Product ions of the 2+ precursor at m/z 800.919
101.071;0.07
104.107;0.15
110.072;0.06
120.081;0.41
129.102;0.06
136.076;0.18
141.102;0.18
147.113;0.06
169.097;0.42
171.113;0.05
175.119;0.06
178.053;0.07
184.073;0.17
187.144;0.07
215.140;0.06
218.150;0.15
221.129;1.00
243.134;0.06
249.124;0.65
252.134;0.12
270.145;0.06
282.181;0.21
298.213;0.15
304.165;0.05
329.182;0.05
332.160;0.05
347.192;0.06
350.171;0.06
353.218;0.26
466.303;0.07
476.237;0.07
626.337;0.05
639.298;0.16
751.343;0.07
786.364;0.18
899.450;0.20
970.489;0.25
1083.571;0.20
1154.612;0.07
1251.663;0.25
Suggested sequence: TFTPALALFYEEAK
Probability: 99%
Close rivals: n/a
Formula: C77H113N15O22; Calculated mass: 1599.8185 Da; Matched intensity: 86%; Cleavages seen: 12 of 13; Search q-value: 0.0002; Measured neutral mass: 1599.823 Da; Order not fixed by the main ion series: T1-F2
Assigned peaks:
imm F: 120.081
y1-H2O: 129.102
imm Y: 136.076
PA-CO internal: 141.102
y1: 147.113
PA internal: 169.097
y2: 218.150
a2: 221.129
b2: 249.124
TPA-H2O internal: 252.134
TPA internal: 270.145
PAL internal: 282.181
LAL internal: 298.213
y3-H2O: 329.182
b3-H2O: 332.160
y3: 347.192
b3: 350.171
PALA internal: 353.218
PALAL internal: 466.303
y4: 476.237
y11²⁺: 626.337
y5: 639.298
y6: 786.364
y7: 899.450
y8: 970.489
y9: 1083.571
y10: 1154.612
y11: 1251.663

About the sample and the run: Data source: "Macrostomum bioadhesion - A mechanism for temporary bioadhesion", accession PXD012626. Sample source (organism): Macrostomum lignano. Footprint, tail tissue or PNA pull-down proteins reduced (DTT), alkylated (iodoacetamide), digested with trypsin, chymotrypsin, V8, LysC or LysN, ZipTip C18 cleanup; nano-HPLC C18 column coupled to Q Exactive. The enzyme used for digestion was trypsin. The instrument in this experiment was Q Exactive; ions were fragmented by HCD.